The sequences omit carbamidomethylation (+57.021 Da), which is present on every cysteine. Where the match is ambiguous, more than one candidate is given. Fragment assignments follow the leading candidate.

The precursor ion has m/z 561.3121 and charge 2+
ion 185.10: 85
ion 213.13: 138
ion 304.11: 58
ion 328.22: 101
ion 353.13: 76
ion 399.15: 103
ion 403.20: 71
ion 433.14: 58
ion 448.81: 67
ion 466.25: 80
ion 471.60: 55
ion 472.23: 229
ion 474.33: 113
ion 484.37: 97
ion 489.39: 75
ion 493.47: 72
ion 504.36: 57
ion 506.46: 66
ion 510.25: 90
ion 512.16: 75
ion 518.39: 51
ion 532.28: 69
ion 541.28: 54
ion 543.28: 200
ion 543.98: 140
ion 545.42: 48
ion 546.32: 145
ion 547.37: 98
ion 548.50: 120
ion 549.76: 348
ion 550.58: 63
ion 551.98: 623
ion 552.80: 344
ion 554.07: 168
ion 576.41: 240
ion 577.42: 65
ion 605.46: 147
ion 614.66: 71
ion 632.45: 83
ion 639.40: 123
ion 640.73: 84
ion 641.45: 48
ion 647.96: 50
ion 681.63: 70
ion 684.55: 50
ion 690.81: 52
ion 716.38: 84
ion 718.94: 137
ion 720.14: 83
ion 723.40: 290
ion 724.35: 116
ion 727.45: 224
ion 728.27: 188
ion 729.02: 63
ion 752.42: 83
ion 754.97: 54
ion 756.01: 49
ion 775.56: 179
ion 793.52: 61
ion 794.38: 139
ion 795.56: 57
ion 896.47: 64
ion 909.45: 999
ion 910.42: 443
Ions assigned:
489.39 y4
576.41 y5 +S
723.40 y6 +F
794.38 y7 +A
909.45 y8 +D
213.13 b2 +VL
328.22 b3 +D
399.15 b4 +A
546.32 b5 +F
472.23 y4-NH3
185.10 a2
551.98 p-H2O++
577.42 y5 iso1
724.35 y6 iso1
795.56 y7 iso1
910.42 y8 iso1
Ranked matches:
#1 VLDAFSQTLK | confident, 99%
Modified residues: none
Formula: C51H84N12O16
Calculated monoisotopic mass: 1120.6128 Da
Error: -2.8 ppm
Bond coverage: 5 of 9
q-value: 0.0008
Taxon: Ceratopteris richardii
Measured neutral mass: 1120.610 Da
Residues whose order the peaks leave open: V1-L2, Q7-K10

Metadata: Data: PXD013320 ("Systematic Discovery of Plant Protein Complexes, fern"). The biological material was derived from Ceratopteris richardii. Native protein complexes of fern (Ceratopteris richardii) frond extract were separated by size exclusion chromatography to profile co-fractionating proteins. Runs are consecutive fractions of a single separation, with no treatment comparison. Protein digestion was performed with trypsin. MS instrument: Orbitrap Fusion. Fragments were measured at unit resolution, so match them within 0.5 m/z.